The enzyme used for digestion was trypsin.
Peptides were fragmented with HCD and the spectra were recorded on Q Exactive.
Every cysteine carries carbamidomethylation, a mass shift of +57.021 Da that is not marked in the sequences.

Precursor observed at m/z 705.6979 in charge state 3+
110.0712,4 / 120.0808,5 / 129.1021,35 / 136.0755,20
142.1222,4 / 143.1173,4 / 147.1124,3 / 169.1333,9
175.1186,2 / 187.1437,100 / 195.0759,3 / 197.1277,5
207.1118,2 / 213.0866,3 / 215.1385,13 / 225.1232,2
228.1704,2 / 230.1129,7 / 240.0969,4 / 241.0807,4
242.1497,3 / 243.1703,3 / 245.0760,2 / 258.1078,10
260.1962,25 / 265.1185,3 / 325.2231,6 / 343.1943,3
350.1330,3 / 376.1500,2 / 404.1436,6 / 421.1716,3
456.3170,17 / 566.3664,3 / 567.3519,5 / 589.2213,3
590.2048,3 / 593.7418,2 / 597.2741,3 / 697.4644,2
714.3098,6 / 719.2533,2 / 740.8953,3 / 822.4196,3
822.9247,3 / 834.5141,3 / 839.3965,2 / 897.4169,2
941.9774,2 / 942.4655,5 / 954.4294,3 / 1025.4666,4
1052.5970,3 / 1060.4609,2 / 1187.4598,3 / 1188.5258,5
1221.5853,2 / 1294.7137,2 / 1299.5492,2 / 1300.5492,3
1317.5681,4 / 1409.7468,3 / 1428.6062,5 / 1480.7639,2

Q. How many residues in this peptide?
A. A total of 17 residues.

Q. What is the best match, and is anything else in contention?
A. TIQEYADEIW(+31.99)HIQPVKL
Match confidence: 0.90

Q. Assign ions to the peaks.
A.
- 110.0712: Imm-H
- 136.0755: Imm-Y
- 187.1437: a2
- 197.1277: b2-H2O
- 215.1385: b2
- 228.1704: internal VK
- 230.1129: internal QE-CO
- 240.0969: internal QE-H2O
- 242.1497: internal IQ
- 243.1703: y2-NH3
- 245.0760: internal DE
- 258.1078: internal QE
- 260.1962: y2
- 325.2231: internal PVK
- 343.1943: b3
- 350.1330: internal YAD
- 421.1716: internal QEY
- 456.3170: y4
- 567.3519: y5-NH3
- 597.2741: internal W(+31.99)HIQ
- 697.4644: y6
- 740.8953: y12 2+
- 822.4196: y13 2+
- 822.9247: y13 2+ iso1
- 834.5141: y7
- 941.9774: y15-H2O 2+
- 942.4655: y15-NH3 2+
- 1052.5970: y8
- 1294.7137: y10
- 1409.7468: y11
- 1480.7639: y12

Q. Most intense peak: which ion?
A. The identity of the m/z 187.1437 peak is a2: the first 2 residues (TI), charge 1+, minus CO.

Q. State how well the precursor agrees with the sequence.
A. Calculation gives m/z 705.6967, hence an error of +1.6 ppm.

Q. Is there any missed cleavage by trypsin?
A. The peptide has 1, after K16.

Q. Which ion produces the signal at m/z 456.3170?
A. The peak at m/z 456.3170 belongs to y4, i.e. the last 4 residues (PVKL), charge 1+.